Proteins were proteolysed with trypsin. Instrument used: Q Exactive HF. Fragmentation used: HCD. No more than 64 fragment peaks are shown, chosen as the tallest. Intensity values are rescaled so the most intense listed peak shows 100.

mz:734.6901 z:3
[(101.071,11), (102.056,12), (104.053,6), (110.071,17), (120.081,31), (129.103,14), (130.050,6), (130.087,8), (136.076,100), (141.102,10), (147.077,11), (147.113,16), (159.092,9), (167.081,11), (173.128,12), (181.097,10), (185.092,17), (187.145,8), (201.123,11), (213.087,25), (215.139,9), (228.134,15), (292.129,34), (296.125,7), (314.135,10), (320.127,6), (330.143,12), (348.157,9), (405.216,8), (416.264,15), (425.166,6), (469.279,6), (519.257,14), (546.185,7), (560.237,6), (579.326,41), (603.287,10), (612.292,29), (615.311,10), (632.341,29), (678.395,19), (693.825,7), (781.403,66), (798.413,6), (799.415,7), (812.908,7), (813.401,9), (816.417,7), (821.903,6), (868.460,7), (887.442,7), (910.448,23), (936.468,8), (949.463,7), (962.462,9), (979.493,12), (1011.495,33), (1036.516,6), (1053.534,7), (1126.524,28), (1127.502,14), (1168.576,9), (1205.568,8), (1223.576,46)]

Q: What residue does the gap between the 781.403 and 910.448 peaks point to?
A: The difference is 129.045, which corresponds to glutamate (E), residue mass 129.043.

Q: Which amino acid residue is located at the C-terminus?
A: Q, glutamine.

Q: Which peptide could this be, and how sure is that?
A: YQLNLPSYPDTECVYRLQ (0.99)

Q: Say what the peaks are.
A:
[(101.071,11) [imm(Q)], (102.056,12) [imm(E)], (104.053,6) [unknown], (110.071,17) [unknown], (120.081,31) [unknown], (129.103,14) [unknown], (130.050,6) [y1-NH3], (130.087,8) [unknown], (136.076,100) [imm(Y)], (141.102,10) [unknown], (147.077,11) [y1], (147.113,16) [unknown], (159.092,9) [unknown], (167.081,11) [internal PS-H2O], (173.128,12) [unknown], (181.097,10) [unknown], (185.092,17) [internal PS], (187.145,8) [unknown], (201.123,11) [unknown], (213.087,25) [internal PD], (215.139,9) [unknown], (228.134,15) [internal LN], (292.129,34) [b2], (296.125,7) [internal PDT-H2O], (314.135,10) [internal PDT], (320.127,6) [unknown], (330.143,12) [internal PSY-H2O], (348.157,9) [internal PSY], (405.216,8) [b3], (416.264,15) [y3], (425.166,6) [unknown], (469.279,6) [internal QLNL], (519.257,14) [b4], (546.185,7) [internal PDTEC], (560.237,6) [internal PSYPD], (579.326,41) [y4], (603.287,10) [y10-H2O++], (612.292,29) [y10++], (615.311,10) [b5-NH3], (632.341,29) [b5], (678.395,19) [y5], (693.825,7) [y11++], (781.403,66) [y6], (798.413,6) [b7-H2O], (799.415,7) [unknown], (812.908,7) [unknown], (813.401,9) [unknown], (816.417,7) [unknown], (821.903,6) [unknown], (868.460,7) [unknown], (887.442,7) [unknown], (910.448,23) [y7], (936.468,8) [unknown], (949.463,7) [unknown], (962.462,9) [b8-NH3], (979.493,12) [b8], (1011.495,33) [y8], (1036.516,6) [unknown], (1053.534,7) [unknown], (1126.524,28) [y9], (1127.502,14) [unknown], (1168.576,9) [unknown], (1205.568,8) [y10-H2O], (1223.576,46) [y10]]

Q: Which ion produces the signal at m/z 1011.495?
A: m/z 1011.495 is labelled y8, which refers to the last 8 residues (TECVYRLQ), charge 1+.